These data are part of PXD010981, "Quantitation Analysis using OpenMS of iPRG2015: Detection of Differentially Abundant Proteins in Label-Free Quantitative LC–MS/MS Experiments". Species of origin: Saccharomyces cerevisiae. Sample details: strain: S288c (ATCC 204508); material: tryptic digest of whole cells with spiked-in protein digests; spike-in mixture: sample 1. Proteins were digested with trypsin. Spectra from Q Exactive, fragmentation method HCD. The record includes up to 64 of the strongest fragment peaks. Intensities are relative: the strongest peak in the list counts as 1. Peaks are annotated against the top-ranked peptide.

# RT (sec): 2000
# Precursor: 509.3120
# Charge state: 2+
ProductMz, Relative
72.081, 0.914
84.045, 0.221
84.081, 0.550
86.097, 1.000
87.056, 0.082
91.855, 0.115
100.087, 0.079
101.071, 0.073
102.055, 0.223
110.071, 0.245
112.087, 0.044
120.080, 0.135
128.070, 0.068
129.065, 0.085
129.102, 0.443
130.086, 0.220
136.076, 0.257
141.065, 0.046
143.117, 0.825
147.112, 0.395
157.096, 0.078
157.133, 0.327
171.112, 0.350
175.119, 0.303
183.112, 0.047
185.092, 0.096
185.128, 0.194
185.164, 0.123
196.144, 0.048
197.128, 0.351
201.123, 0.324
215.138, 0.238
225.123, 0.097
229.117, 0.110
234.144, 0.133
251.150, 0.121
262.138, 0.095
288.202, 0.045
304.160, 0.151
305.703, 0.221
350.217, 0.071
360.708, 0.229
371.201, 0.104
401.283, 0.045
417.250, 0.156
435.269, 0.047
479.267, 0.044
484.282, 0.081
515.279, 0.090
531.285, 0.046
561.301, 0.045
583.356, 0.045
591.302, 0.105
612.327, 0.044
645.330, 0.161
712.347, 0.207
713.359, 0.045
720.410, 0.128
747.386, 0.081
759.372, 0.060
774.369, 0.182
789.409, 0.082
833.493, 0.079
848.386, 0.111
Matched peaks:
ion	m/z
y1 +K	147.11
y2 +S	234.14
y3 +H	371.20
y4 +L	484.28
y5 +V	583.36
y6 +H	720.41
y6²⁺	360.71
y7 +I	833.49
y7²⁺	417.25
b2 +AI	185.13
b4 +IH	435.27
y1-H2O	129.10
y1-NH3	130.09
a2	157.13
int IHV	350.22
V immonium	72.08
K-NH3 immonium	84.08
L/I immonium	86.10
H immonium	110.07
Ranking:
  AIIHVLHSK - high, 99%
PTMs: none
Precursor mass error: -3.6 ppm
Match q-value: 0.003
Source protein: Myoglobin (MB, P68082)
Location: 111-119
Organism: Equus caballus
Neutral mass: 1016.609 Da
Cleavage: one end was not made by the enzyme
Order taken from the database: A1-I2